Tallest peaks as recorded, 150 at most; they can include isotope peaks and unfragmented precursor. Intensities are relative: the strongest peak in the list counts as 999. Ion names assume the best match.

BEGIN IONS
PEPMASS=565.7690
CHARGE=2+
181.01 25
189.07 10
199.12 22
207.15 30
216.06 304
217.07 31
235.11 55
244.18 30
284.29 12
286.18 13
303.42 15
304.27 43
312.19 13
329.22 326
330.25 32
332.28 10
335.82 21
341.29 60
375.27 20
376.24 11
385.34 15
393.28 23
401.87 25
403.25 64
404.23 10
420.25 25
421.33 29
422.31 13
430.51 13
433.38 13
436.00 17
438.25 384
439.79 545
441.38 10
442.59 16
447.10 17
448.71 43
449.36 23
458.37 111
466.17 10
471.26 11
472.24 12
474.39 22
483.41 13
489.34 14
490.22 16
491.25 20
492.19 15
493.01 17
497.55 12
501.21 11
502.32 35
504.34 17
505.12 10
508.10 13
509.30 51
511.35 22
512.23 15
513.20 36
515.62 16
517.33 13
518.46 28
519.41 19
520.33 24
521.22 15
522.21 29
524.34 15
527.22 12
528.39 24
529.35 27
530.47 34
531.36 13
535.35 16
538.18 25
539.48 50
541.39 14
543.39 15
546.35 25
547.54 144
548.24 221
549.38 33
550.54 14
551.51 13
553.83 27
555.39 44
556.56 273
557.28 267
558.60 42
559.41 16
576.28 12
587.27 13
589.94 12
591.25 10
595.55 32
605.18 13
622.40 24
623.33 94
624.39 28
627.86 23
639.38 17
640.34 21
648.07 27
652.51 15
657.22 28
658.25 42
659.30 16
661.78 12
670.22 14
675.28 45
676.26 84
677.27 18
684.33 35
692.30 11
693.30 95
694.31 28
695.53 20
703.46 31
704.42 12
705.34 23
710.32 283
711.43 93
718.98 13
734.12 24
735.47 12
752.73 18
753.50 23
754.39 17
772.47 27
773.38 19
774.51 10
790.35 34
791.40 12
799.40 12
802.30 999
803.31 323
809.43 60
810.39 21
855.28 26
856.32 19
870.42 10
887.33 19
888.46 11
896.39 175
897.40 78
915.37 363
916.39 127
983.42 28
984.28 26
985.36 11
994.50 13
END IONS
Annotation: 199.12 b2-NH3; 216.06 b2; 329.22 b3; 458.37 y8++; 538.18 b5-NH3; 556.56 prec-H2O++; 684.33 b6; 705.34 y6; 802.30 y7; 803.31 y7 M+1; 915.37 y8; 916.39 y8 M+1
Best candidate: SQLPEEDANK
Probability: 99%
Mods: none | Formula: C46H75N13O20 | Calculated mass: 1129.5251 Da | Mass error: -1.5 ppm | Intensity explained: 36% | Bond coverage: 4 of 9 | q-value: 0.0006 | Observed mass: 1129.523 Da | Order taken from the database: S1-Q2, D7-K10

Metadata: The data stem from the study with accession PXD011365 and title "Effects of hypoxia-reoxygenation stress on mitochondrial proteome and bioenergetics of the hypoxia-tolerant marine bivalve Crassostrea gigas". This one is from Magallana gigas. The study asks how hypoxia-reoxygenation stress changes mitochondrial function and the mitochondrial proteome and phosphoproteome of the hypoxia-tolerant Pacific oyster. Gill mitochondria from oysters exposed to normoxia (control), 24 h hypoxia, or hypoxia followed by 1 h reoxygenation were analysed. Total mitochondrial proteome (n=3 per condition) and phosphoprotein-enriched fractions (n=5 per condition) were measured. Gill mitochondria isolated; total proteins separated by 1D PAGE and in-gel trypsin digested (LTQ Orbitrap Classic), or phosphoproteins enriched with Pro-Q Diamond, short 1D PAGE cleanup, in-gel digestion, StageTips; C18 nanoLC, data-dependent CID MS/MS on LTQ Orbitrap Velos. The sample: material: gill mitochondria; extract: phosphoprotein-enriched mitochondrial proteins. Digested with trypsin. Fragment tolerance: 0.5 m/z.